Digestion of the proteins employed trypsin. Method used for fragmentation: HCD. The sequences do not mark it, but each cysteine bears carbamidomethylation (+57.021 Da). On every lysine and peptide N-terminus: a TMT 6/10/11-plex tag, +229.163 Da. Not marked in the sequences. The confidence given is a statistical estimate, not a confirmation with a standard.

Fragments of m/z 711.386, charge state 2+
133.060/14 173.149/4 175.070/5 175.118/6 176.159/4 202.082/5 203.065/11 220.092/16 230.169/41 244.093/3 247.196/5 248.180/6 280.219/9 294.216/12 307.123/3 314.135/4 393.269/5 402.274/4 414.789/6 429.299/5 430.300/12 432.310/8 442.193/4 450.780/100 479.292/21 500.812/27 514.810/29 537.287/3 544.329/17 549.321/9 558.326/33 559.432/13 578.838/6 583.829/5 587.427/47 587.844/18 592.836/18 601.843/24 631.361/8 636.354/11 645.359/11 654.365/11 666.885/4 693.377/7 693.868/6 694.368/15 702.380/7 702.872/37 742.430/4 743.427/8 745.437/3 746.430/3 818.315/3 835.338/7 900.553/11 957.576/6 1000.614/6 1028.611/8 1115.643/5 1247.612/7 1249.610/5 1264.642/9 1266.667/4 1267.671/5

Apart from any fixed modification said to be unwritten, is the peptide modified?
No, there is none to report.

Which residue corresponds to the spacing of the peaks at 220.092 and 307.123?
Taking the difference yields 87.031, in agreement with serine (S), residue mass 87.032.

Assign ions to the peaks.
y1 133.06
y2 220.09
y3 307.12
y9 835.34
b1 587.43
b4 900.55
b5 957.58
b5++ 479.29
b6 1028.61
b6++ 514.81
b7 1115.64
b7++ 558.33
b8++ 601.84
b9++ 645.36
y2-H2O 202.08
y2-NH3 203.07
y9-NH3 818.32
b7-H2O++ 549.32
b8-H2O++ 592.84
b9-H2O++ 636.35
a1 559.43
a6 1000.61
prec-H2O++ 702.38
prec-NH3++ 702.87
internal SS 175.07
internal DGA 244.09
internal PTD 314.14
internal PTDGA 442.19
tag ion 230.17

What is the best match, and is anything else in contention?
KPTDGASSSN
Conf.: 99%

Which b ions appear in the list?
b1, b4, b5, b6, b7, b8 and b9.

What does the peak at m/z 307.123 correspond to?
m/z: 307.123 | Ion: y3 | Description: the last 3 residues (SSN), charge 1+

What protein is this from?
Nuclear autoantigenic sperm protein (NASP, P49321, Homo sapiens), residues 698 to 707; the same sequence is also encoded elsewhere (other genes: 1).